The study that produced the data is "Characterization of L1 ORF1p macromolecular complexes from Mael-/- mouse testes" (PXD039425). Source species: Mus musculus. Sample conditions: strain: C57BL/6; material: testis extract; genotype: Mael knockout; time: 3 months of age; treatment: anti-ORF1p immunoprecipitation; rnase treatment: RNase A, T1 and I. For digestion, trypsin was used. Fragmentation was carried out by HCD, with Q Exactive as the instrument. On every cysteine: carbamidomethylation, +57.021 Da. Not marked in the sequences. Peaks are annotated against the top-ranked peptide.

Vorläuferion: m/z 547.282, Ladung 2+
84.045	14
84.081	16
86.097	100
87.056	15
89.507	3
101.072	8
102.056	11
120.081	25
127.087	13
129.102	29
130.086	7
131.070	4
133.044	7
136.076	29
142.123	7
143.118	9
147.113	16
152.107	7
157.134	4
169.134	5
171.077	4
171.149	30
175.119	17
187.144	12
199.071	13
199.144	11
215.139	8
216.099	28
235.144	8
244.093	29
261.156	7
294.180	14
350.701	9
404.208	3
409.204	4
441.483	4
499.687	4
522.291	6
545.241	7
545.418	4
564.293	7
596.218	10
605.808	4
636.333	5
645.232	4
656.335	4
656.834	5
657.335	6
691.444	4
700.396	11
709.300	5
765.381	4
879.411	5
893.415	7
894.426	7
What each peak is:
* 147.113 = y1 +K
* 294.180 = y2 +F
* 409.204 = y3 +D
* 522.291 = y4 +L
* 636.333 = y5 +N
* 765.381 = y6 +E
* 879.411 = y7 +N
* 215.139 = b2 +LT
* 129.102 = y1-H2O
* 130.086 = y1-NH3
* 187.144 = a2
* 84.045 = imm. E-H2O
* 84.081 = imm. K-NH3
* 86.097 = imm. L/I
* 87.056 = imm. N
* 102.056 = imm. E
* 120.081 = imm. F
Suggested sequence: LTNENLDFK (prob. 99%)
Mods: none; Bond coverage: 7 of 8; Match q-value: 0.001; Species: Mus musculus; Neutral mass: 1092.549 Da; Residues the ladder does not order: L1-T2